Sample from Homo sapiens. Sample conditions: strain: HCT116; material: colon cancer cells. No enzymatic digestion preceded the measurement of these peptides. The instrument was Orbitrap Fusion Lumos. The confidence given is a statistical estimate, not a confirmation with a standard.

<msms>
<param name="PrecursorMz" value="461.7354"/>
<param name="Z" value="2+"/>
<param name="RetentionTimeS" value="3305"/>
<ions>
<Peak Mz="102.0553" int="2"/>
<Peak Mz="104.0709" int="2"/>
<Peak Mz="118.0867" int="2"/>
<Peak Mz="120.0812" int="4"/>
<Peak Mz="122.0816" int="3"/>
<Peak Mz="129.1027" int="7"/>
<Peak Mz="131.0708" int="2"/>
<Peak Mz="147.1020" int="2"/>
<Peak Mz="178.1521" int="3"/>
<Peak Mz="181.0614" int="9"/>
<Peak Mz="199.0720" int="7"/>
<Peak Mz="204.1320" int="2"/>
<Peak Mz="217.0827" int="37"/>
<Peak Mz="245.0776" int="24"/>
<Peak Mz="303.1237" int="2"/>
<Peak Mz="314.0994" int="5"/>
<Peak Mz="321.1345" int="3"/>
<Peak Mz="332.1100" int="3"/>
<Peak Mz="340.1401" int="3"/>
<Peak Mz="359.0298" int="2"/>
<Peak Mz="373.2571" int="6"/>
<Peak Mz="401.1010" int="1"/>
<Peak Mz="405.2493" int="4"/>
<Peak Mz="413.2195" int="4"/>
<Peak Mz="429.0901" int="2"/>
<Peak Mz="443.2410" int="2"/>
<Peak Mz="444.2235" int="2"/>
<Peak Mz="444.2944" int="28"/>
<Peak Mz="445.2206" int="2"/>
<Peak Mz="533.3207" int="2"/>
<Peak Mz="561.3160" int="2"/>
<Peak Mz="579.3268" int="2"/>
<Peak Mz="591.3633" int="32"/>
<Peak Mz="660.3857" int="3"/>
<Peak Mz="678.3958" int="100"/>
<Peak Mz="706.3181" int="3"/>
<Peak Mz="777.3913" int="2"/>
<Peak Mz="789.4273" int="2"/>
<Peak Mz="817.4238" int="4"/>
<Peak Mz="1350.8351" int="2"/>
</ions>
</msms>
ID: DESFARVV
Estimated confidence: confident, 99%
PTMs: none
Formula: C40H63N11O14
Theoretical neutral mass: 921.4556 Da
Error: +0.7 ppm
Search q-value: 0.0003
From protein: Inactive tyrosine-protein kinase 7 (PTK7, Q13308)
Position in protein: 221-228
Taxon: Homo sapiens
Neutral mass: 921.456 Da
Residues whose order the peaks leave open: D1-E2
Fragment annotation: 102.0553 -> Imm-E, 118.0867 -> y1, 120.0812 -> Imm-F, 217.0827 -> a2, 245.0776 -> b2, 314.0994 -> b3-H2O, 332.1100 -> b3, 373.2571 -> y3, 444.2944 -> y4, 591.3633 -> y5, 660.3857 -> y6-H2O, 678.3958 -> y6, 706.3181 -> b6, 789.4273 -> y7-H2O